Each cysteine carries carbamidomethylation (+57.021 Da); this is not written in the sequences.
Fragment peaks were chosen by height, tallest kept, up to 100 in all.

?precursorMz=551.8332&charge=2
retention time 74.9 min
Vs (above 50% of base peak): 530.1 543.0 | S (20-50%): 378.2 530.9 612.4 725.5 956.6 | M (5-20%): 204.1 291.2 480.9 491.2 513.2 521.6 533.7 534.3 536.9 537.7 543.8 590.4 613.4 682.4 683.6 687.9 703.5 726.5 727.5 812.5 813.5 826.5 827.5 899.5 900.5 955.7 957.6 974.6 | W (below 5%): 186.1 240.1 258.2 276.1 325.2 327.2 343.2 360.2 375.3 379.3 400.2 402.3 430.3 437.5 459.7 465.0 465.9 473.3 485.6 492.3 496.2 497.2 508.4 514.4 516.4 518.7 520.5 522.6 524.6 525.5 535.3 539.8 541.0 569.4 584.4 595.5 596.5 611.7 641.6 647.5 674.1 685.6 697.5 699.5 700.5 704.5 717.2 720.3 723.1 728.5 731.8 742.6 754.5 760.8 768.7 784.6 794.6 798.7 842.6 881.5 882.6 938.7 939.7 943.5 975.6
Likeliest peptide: [+43.0058]-VTRLVLSSGK, probability 90%
Formula: C47H87N15O15 | Intensity explained: 44% | Cleavages seen: 8 of 9 | From protein: 2-oxoglutarate dehydrogenase E1 component (odhA, P23129) | Protein's organism: Bacillus subtilis | Precursor neutral mass: 1101.652 Da
Peaks accounted for: 186.1 y2-H2O, 204.1 y2, 291.2 y3, 360.2 y4-H2O, 378.2 y4, 379.3 y4 iso1, 400.2 b3, 480.9 y9^2, 491.2 y5, 492.3 y5 iso1, 496.2 b4-NH3, 513.2 b4, 514.4 b4 iso1, 543.0 prec-H2O^2, 590.4 y6, 612.4 b5, 613.4 b5 iso1, 703.5 y7, 704.5 y7 iso1, 725.5 b6, 726.5 b6 iso1, 812.5 b7, 813.5 b7 iso1, 881.5 b8-H2O, 899.5 b8, 900.5 b8 iso1, 943.5 y9-NH3, 956.6 b9, 957.6 b9 iso1

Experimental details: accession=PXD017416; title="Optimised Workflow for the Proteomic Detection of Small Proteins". The sample is from Bacillus subtilis subsp. subtilis str. 168. The protease here was trypsin. Fragmentation method: CID. Fragment tolerance: 0.5 m/z.